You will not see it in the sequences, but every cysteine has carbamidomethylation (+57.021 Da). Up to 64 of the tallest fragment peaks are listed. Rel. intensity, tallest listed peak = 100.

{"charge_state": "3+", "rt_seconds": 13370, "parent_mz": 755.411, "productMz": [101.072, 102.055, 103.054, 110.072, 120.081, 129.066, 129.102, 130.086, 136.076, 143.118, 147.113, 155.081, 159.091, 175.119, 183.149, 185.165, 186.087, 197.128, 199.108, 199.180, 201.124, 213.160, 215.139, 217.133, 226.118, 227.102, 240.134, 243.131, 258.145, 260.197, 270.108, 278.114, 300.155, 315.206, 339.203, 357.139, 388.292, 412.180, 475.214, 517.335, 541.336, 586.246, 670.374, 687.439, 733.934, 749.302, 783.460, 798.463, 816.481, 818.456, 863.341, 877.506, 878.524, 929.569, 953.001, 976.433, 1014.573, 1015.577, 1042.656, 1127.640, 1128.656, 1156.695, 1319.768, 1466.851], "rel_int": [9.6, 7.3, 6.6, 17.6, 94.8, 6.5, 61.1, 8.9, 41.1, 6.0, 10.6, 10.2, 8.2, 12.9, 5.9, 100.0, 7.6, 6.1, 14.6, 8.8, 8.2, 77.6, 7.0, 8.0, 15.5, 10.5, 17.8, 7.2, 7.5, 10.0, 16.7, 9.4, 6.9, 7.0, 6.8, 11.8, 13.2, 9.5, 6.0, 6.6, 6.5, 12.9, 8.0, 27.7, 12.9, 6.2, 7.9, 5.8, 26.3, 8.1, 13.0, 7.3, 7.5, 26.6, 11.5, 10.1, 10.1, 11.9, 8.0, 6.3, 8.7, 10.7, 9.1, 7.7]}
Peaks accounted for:
147.113,y1 +K
260.197,y2 +L
388.292,y3 +K
517.335,y4 +E
687.439,y6 +GL
816.481,y7 +E
929.569,y8 +L
1042.656,y9 +I
1156.695,y10 +N
1319.768,y11 +Y
818.456,y14^2+ +STQ
953.001,y17^2+ +PGN[+0.9840]
213.160,b2 +VL
129.102,y1-H2O
130.086,y1-NH3
798.463,y7-H2O
185.165,a2
155.081,PG internal
240.134,EK-H2O internal
258.145,EK internal
270.108,PGN[+0.9840] internal
278.114,YN internal
300.155,LEG internal
357.139,PGN[+0.9840]S internal
586.246,PGN[+0.9840]STQ internal
101.072,imm. Q
102.055,imm. E
120.081,imm. F
136.076,imm. Y
Best match: VLFPGN[+0.9840]STQYNILEGLEKLK (90%); alternatively VLFPGNSTQ[+0.9840]YNILEGLEKLK (5%)
PTMs: deamidation on N6 | Molecular formula: C104H166N24O32 | Calculated mass: 2263.2100 Da | Explained intensity: 68% | Source protein: Microtubule-associated protein 1B (MAP1B, P46821) | Protein positions: 487-506 | Order not fixed by the main ion series: V1-L2, P4-N6, S7-Q9, G15-L16

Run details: The sample derives from Homo sapiens. Proteolysis: trypsin. Peptides were fragmented with HCD.